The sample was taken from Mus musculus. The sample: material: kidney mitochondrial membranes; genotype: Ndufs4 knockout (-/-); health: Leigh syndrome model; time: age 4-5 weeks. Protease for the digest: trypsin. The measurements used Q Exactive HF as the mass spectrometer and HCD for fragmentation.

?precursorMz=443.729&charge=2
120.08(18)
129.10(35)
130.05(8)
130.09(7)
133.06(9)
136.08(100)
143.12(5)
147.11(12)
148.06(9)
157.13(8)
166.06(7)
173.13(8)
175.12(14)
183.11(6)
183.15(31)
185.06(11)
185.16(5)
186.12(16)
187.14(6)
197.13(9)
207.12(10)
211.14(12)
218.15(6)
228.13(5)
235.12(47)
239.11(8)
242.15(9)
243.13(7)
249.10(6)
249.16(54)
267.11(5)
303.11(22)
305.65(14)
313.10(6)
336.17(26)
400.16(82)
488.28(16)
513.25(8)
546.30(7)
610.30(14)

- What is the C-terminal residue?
  The residue is methionine (M).

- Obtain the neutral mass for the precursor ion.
  885.443 Da, which is the difference m/z − 1.00728 multiplied by 2.

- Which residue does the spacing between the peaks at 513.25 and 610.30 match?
  The interval measures 97.05 and matches proline (P), residue mass 97.05.

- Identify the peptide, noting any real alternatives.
  IYPLPHM(ox), probability 98%

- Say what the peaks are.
  303.11 y2+ +HM(ox); 400.16 y3+ +P; 513.25 y4+ +L; 610.30 y5+ +P; 305.65 y5++; 239.11 y2-CH4SO+; 336.17 y3-CH4SO+; 546.30 y5-CH4SO+; 249.16 a2+; 183.15 internal PL-CO; 207.12 internal PH-CO; 211.14 internal PL; 235.12 internal PH; 136.08 imm(Y)

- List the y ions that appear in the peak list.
  y2, y3, y4 and y5.